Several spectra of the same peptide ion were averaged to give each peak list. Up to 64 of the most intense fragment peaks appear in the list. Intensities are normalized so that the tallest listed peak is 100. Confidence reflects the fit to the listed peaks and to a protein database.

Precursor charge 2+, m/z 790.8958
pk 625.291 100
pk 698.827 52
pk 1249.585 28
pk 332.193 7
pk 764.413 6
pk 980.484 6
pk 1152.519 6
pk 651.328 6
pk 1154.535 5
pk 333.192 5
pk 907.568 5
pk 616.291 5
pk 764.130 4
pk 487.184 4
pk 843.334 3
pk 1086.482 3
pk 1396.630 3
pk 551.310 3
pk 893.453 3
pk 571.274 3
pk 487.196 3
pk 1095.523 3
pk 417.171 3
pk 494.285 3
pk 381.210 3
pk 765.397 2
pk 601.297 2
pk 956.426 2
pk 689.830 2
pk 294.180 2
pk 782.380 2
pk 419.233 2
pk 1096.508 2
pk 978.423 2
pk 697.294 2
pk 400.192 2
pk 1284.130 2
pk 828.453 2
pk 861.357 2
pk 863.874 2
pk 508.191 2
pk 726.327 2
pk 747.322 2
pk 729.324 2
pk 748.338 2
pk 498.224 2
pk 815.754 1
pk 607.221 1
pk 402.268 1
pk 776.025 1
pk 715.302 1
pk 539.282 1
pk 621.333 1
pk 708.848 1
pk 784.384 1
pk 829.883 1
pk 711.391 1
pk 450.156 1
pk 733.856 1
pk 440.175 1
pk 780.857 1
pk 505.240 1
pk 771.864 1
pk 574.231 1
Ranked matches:
1. ALFPGDSEIDELFK | 99%
PTMs: none
Molecular formula: C73H109N15O24
Monoisotopic mass: 1579.7770 Da
Intensity explained: 72%
Cleavages seen: 9 of 13
Peak identities: 625.291 -> y11 2+, 698.827 -> y12 2+, 1249.585 -> y11, 332.193 -> b3, 764.413 -> y6, 980.484 -> y8, 1152.519 -> y10, 651.328 -> y5, 616.291 -> y11-H2O 2+, 1396.630 -> y12, 893.453 -> y7, 487.196 -> int(EIDE), 1095.523 -> y9, 417.171 -> int(FPGD), 601.297 -> b6, 689.830 -> y12-H2O 2+, 294.180 -> y2, 782.380 -> prec-NH3 2+, 1096.508 -> y9 isotope

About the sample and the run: This sample is of Zea mays origin. The technique used to fragment the peptides was CID.